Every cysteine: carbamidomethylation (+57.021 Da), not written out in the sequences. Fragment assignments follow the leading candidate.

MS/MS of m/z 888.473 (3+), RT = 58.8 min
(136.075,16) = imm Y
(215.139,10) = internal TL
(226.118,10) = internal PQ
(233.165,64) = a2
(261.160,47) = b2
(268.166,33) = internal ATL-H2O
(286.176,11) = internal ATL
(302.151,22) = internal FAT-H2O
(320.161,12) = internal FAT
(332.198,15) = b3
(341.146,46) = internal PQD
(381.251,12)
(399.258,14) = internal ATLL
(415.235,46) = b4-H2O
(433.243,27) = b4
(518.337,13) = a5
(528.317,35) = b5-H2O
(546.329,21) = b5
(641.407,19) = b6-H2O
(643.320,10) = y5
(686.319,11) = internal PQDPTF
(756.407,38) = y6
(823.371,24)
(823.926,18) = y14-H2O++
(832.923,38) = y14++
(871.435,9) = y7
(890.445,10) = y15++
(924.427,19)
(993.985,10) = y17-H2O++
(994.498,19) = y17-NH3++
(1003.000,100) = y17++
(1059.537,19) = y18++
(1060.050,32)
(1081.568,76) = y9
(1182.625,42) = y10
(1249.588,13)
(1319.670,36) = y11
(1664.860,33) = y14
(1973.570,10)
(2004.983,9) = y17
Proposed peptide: LFATLLPQDPTFHTPLDLYAYAR
Chance of being right: 99%
PTMs: none
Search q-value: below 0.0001
Protein: Galectin-3-binding protein (Lgals3bp, Q07797)
Protein positions: 246-268
Taxon: Mus musculus
Precursor neutral mass: 2662.397 Da
Order taken from the database: L1-F2, P7-Q8, P10-F12, P15-L16, Y19-R23

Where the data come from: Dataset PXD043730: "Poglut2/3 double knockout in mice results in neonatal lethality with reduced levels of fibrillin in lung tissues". Organism of origin: Mus musculus. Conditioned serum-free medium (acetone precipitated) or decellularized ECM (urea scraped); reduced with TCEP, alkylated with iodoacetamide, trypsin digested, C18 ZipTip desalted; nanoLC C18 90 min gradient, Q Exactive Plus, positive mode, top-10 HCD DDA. The digestion used trypsin. For these spectra the fragmentation method was HCD.